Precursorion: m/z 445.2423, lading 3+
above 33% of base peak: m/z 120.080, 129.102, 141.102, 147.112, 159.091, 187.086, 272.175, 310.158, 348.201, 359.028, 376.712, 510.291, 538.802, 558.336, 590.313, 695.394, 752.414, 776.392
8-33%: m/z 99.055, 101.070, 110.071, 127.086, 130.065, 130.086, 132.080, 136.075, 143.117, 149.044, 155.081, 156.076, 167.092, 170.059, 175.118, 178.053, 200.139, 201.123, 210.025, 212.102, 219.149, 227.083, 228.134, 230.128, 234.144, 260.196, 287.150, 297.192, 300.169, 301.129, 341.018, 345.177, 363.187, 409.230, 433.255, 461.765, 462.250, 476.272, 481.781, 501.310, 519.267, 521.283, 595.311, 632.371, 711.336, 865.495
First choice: AWGPGLH(cam)GGIVGR, 65% / (cam)-AWGPGLHGGIVGR, 5% / other, 30%
Same sequence; the site is what is uncertain.
Interpreted peaks (top candidate): 110.071 -> imm H, 159.091 -> imm W, 175.118 -> y1, 212.102 -> GPG internal, 228.134 -> GGI internal, 230.128 -> a2, 287.150 -> a3, 376.712 -> y7^2+, 433.255 -> y8^2+, 461.765 -> y9^2+, 501.310 -> y5, 510.291 -> y10^2+, 519.267 -> PGLH(cam)G internal, 538.802 -> y11^2+, 558.336 -> y6, 752.414 -> y7, 776.392 -> b7, 865.495 -> y8

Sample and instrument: The material is from Mus musculus. Conditions of this sample: material: keratinocytes; genotype: Cre-inducible TurboID-MAP3K1 transgenic. For digestion, trypsin was used. Instrument: Orbitrap Eclipse; fragmentation: HCD.